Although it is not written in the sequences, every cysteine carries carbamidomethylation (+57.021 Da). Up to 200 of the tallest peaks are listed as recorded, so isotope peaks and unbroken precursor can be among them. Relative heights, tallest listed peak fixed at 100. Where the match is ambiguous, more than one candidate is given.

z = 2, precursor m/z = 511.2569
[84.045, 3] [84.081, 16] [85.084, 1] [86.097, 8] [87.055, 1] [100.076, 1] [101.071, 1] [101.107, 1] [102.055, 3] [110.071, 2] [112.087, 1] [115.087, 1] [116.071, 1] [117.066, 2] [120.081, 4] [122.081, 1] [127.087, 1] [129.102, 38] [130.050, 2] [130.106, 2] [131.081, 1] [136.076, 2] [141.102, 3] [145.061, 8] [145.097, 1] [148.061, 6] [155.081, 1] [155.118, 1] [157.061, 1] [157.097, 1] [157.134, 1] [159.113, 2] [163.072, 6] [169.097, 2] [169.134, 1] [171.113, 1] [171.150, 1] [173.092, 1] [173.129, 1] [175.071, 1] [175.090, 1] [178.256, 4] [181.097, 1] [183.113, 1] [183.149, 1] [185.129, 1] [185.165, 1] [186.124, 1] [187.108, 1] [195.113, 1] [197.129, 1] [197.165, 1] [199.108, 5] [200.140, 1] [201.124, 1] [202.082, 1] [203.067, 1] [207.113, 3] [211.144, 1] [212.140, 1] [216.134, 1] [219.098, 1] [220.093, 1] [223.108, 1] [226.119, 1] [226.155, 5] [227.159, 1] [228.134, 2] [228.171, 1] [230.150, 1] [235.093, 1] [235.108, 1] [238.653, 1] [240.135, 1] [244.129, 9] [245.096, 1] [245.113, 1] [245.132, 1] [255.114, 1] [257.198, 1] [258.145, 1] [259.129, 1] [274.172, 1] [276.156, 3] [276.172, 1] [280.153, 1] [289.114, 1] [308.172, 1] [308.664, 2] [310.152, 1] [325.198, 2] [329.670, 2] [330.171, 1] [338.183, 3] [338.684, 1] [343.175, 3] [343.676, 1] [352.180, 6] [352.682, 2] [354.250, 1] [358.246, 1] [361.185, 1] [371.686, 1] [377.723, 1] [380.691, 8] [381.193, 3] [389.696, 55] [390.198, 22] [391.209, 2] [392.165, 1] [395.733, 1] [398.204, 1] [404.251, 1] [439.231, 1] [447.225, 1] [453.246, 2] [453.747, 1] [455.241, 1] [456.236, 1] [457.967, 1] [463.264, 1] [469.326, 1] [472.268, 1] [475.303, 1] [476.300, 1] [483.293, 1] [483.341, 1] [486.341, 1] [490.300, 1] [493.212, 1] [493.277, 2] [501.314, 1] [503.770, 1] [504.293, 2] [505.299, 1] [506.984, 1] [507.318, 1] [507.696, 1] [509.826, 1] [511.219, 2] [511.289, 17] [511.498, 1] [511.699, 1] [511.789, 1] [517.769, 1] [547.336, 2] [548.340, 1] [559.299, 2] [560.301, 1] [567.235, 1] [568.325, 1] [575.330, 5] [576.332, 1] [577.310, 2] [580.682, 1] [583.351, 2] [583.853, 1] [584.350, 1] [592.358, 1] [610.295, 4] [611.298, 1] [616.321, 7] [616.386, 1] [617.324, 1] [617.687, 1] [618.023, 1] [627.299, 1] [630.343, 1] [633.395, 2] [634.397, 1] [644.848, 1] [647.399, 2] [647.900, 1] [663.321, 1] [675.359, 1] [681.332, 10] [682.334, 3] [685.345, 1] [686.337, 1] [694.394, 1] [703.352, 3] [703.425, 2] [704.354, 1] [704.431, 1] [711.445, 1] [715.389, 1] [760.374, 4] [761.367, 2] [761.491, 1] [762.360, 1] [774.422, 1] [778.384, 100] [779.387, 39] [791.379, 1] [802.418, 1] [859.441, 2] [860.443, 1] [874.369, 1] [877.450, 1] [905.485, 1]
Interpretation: SGVPARFSGSG, high
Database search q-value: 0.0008
Neutral mass: 1020.499 Da
Termini: one end was not made by the enzyme
Peak labels: 778.384 [y8], 389.696 [y8^2], 779.387 [y8 isotope], 129.102 [int GV-28], 390.198 [y8^2 isotope], 681.332 [y7], 244.129 [b3], 380.691 [y8-18^2], 145.061 [b2], 616.321 [int PARFSG], 163.072 [y2], 120.081 [imm. F], 610.295 [y6], 760.374 [y8-18], 207.113 [int FS-28], 141.102 [int PA-28], 381.193 [y8-18^2 isotope], 682.334 [y7 isotope], 130.106 [int GV-28 isotope], 391.209 [int RFS], 325.198 [int PAR], 169.097 [int PA], 559.299 [int PARFS], 117.066 [a2], 859.441 [b9], 617.324 [int PARFSG isotope], 202.082 [y3-18], 169.134 [int VP-28], 216.134 [a3], 568.325 [b6], 860.443 [b9 isotope], 802.418 [b8], 472.268 [int PARF], 226.119 [b3-18], 220.093 [y3], 245.132 [b3 isotope], 439.231 [y9^2], 611.298 [y6 isotope], 197.129 [int VP], 235.108 [int FS], 877.450 [y9], 560.301 [int PARFS isotope], 157.097 [int GV], 715.389 [b7], 663.321 [y7-18], 774.422 [a8], 112.087 [imm. R-17], 289.114 [y4-18]

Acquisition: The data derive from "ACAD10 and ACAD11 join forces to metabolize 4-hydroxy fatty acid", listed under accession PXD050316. The sample was prepared from Homo sapiens. HA/SBP-tagged ACAD10 affinity-purified from HepG2 lysate with anti-HA or streptavidin beads; S-Trap digestion with trypsin/LysC; nano-LC reversed-phase C18 gradient; Orbitrap Fusion Lumos DDA with HCD, Orbitrap MS1/MS2; Proteome Discoverer Sequest search. Experimental condition: material: cell lysate affinity pull-down; extract: anti-HA pull-down. Spectra from Orbitrap Fusion Lumos, fragmentation method HCD.